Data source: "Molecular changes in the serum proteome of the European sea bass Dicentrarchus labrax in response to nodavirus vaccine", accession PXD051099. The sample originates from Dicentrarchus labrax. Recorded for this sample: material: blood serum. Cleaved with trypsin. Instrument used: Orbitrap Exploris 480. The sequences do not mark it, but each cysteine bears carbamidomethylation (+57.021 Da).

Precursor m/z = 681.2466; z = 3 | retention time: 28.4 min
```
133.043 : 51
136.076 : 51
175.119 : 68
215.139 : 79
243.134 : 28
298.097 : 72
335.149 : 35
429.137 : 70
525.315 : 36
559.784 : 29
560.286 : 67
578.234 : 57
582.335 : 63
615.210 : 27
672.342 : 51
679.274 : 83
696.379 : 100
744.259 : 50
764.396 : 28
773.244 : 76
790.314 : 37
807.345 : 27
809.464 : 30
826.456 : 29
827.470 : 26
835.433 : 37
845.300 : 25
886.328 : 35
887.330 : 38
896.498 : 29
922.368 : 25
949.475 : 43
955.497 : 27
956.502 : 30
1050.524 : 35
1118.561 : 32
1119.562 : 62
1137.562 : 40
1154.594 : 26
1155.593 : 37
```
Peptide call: CHMWETCDDQTNECR
How sure: 0.99
Molecular formula: C78H116N26O31S4 | Explained intensity: 30% | Neutral mass: 2040.718 Da | Residues whose order the peaks leave open: C1-H2, C7-D8, Q10-T11, N12-E13
Ions assigned: {"133.043": "a1", "175.119": "y1", "298.097": "b2", "335.149": "y2", "429.137": "b3", "578.234": "y4", "615.210": "b4", "744.259": "b5", "790.314": "y6-NH3", "807.345": "y6", "845.300": "b6", "922.368": "y7"}
Probable second peptide in the scan: HGCCSGGGLGGGSSINGPGPVR, 3+, precursor 680.64. Ions: y5 525.315, y6 582.335, y7 696.379, b8 773.244, y8 809.464, b9 886.328, y9 896.498, y13 1154.594